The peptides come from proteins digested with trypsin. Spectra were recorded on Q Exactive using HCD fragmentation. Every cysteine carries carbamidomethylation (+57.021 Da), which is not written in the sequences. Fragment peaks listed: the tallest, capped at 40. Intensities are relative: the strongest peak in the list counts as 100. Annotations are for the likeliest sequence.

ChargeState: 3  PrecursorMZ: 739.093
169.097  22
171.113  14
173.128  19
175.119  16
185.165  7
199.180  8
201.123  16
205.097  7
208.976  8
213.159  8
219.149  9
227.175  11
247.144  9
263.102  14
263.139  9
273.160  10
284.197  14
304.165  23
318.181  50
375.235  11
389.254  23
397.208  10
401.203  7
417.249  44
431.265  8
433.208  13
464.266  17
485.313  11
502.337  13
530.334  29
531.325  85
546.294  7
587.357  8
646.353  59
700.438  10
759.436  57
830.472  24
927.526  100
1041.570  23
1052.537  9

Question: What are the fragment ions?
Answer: y1 +R 175.119, y3 +TV 375.235, y5 +GV 531.325, y6 +D 646.353, y7 +L 759.436, y8 +A 830.472, y9 +P 927.526, y9^2 464.266, y10 +N 1041.570, b2 +LG 171.113, b3 +F 318.181, b4 +V 417.249, b5 +I 530.334, b7 +IG 700.438, a4 389.254, a5 502.337, internal PA 169.097, internal VT-CO 173.128, internal VI-CO 185.165, internal II-CO 199.180, internal VT 201.123, internal GF 205.097, internal VI 213.159, internal FV-CO 219.149, internal II 227.175, internal FV 247.144, internal FD 263.102, internal IIG 284.197, internal GFV 304.165, internal PALD 397.208, internal IGLF 431.265, internal GLFD 433.208

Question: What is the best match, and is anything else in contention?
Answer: LGFVIIGLFDVNPALDGVTVR (99%)

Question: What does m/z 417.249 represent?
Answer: Peak at m/z 417.249, assigned b4: the first 4 residues (LGFV), charge 1+.

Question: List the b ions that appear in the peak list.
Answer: b2, b3, b4, b5 and b7.

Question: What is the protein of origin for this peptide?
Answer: Redox-sensing transcriptional repressor Rex (rex, C7GH79), residues 111 to 131.

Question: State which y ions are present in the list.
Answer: y1, y3, y5, y6, y7, y8, y9 and y10.